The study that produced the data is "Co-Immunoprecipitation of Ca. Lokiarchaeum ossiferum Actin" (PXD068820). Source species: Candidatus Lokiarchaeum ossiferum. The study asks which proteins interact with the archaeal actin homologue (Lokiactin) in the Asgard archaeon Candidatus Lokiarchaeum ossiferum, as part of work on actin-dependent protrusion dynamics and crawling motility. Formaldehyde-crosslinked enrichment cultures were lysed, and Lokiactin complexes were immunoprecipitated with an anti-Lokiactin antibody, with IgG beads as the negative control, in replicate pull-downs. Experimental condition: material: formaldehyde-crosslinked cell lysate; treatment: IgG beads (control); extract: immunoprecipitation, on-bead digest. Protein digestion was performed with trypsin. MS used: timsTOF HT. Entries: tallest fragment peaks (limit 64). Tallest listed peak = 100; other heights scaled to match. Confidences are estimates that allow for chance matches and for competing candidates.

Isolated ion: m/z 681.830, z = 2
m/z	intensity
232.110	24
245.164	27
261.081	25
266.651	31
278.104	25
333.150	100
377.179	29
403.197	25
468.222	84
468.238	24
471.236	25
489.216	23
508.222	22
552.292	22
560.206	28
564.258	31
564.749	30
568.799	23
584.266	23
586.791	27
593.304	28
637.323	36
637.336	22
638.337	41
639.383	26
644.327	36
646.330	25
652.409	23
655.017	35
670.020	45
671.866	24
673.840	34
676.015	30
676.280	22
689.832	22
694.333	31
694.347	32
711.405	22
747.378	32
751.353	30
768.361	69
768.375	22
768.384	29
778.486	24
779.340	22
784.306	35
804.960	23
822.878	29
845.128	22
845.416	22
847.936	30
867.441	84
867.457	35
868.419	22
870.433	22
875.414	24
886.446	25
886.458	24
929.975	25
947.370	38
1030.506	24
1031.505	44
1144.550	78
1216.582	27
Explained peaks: 564.258 -> y9-NH3++; 637.336 -> y5+; 751.353 -> y6-NH3+; 768.375 -> y6+; 867.441 -> y7+; 1030.506 -> y8+; 1144.550 -> y9+
Interpretation: FANYVMNYVNK
ID confidence: secure
Calculated monoisotopic mass: 1361.6438 Da; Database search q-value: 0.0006; Protein: RNA polymerase-associated protein RapA (NEF87_000478, A0ABY6HLL0); Location: 349-359; Taxon: Candidatus Lokiarchaeum; Precursor neutral mass: 1361.645 Da